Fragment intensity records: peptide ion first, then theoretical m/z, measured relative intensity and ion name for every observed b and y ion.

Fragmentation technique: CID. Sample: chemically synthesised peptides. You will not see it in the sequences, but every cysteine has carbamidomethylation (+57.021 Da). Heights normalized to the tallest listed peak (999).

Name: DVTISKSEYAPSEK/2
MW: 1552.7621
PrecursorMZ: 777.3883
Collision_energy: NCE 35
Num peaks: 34
276.155 30 y2
316.150 220 b3
363.187 80 y3
366.200 30 b7++
412.195 60 y7++
429.234 110 b4
430.722 40 b8++
460.240 729 y4
512.253 20 b9++
516.266 130 b5
519.759 20 y9++
531.277 240 y5
547.772 30 b10++
563.275 170 y10++
596.298 20 b11++
619.817 200 y11++
644.361 70 b6
670.341 879 y12++
694.341 330 y6
704.336 20 b13++
719.875 320 y13++
731.393 100 b7
823.383 190 y7
860.436 100 b8
910.415 989 y8
1023.499 90 b9
1038.510 400 y9
1094.536 350 b10
1125.542 999 y10
1191.589 20 b11
1238.626 130 y11
1278.621 30 b12
1339.674 70 y12
1407.664 70 b13

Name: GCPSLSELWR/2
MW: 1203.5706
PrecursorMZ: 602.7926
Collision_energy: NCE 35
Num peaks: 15
175.119 10 y1
218.059 110 b2
361.198 60 y2
402.144 10 b4
474.282 40 y3
494.267 999 y8++
515.228 60 b5
574.282 60 y9++
690.357 120 y5
731.303 20 b7
803.441 20 y6
844.387 50 b8
890.473 20 y7
987.526 589 y8
1030.466 30 b9

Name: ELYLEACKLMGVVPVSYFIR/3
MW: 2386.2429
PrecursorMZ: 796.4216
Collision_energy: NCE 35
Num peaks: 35
406.197 10 b3
435.271 10 y3
441.248 160 y7++
490.782 60 y8++
560.789 20 b9++
598.335 30 y4
626.309 30 b10++
648.324 30 b5
654.820 80 b11++
685.367 60 y5
690.889 70 y12++
704.354 569 b12++
719.361 20 b6
753.888 749 b13++
754.937 290 y13++
784.435 20 y6
851.949 10 b15++
870.470 10 y15++
879.392 20 b7
881.488 999 y7
895.465 20 b16++
934.992 20 y16++
980.556 120 y8
991.534 10 y17++
1050.531 20 b18++
1073.065 20 y18++
1079.625 10 y9
1107.073 20 b19++
1120.571 30 b9
1136.646 40 y10
1251.611 20 b10
1308.633 10 b11
1407.701 40 b12
1506.770 40 b13
1508.866 20 y13

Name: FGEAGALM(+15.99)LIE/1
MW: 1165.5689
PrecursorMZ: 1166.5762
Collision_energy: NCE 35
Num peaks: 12
374.229 20 y3
521.264 20 y4
533.235 10 b6
634.348 30 y5
646.320 60 b7
705.385 10 y6
762.407 50 y7
793.355 110 b8
833.444 80 y8
906.439 390 b9
962.486 20 y9
1019.523 999 b10

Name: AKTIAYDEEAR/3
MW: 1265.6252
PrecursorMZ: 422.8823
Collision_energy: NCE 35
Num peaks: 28
175.119 80 y1
188.103 10 y3++
200.139 100 b2
207.639 20 b4++
243.158 60 b5++
246.156 220 y2
252.624 100 y4++
301.187 190 b3
310.138 350 y5++
324.689 280 b6++
375.199 450 y3
382.203 869 b7++
391.669 699 y6++
414.271 529 b4
446.724 220 b8++
483.730 40 y8++
485.308 420 b5
504.241 470 y4
511.245 999 b9++
534.254 180 y9++
546.764 30 b10++
598.301 50 y10++
619.268 559 y5
648.372 240 b6
763.398 80 b7
782.332 50 y6
853.369 20 y7
892.441 10 b8

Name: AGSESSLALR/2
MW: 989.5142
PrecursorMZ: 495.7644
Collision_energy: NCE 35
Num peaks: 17
175.119 222 y1
216.098 139 b3
288.203 472 y2
345.140 139 b4
359.240 860 y3
388.219 55 y7++
432.173 527 b5
460.246 111 y9++
472.324 527 y4
519.205 83 b6
559.356 999 y5
632.289 194 b7
646.388 777 y6
703.326 139 b8
775.431 361 y7
816.410 166 b9
862.463 55 y8

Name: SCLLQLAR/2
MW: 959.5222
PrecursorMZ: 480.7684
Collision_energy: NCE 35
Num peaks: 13
175.119 90 y1
246.156 200 y2
248.070 420 b2
359.240 280 y3
361.154 460 b3
437.252 50 y7++
474.238 130 b4
487.299 420 y4
600.383 719 y5
602.297 100 b5
713.467 999 y6
715.381 150 b6
786.418 130 b7

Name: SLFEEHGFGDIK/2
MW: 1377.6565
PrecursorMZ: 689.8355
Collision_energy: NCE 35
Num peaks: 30
201.123 21 b2
260.197 376 y2
348.192 64 b3
372.172 21 b6++
375.224 32 y3
387.201 43 y7++
400.682 21 b7++
432.245 75 y4
451.722 21 y8++
474.217 150 b8++
477.234 54 b4
502.727 118 b9++
516.243 140 y9++
560.241 75 b10++
579.314 86 y5
589.777 999 y10++
606.277 54 b5
616.783 107 b11++
636.335 344 y6
646.320 258 y11++
743.336 161 b6
773.394 301 y7
800.357 64 b7
902.437 172 y8
947.426 97 b8
1004.447 43 b9
1031.479 150 y9
1119.474 892 b10
1178.548 172 y10
1232.558 150 b11

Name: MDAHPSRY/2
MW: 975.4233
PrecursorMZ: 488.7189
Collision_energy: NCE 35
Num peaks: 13
182.081 30 y1
247.075 40 b2
318.112 20 b3
330.167 170 y5++
365.685 450 y6++
398.182 120 b7++
423.199 50 y7++
425.214 40 y3
455.171 350 b4
522.267 999 y4
659.326 90 y5
730.363 40 y6
845.390 20 y7

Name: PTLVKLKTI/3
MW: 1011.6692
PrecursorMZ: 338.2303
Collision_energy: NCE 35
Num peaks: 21
132.102 60 y1
181.126 40 y3++
199.108 100 b2
233.150 100 y2
237.668 270 y4++
270.181 30 b5++
301.715 110 y5++
312.192 230 b3
326.723 160 b6++
351.250 50 y6++
361.245 160 y3
390.771 230 b7++
407.792 280 y7++
411.260 240 b4
441.295 240 b8++
458.315 999 y8++
474.329 410 y4
539.355 60 b5
602.424 70 y5
652.439 10 b6
701.492 80 y6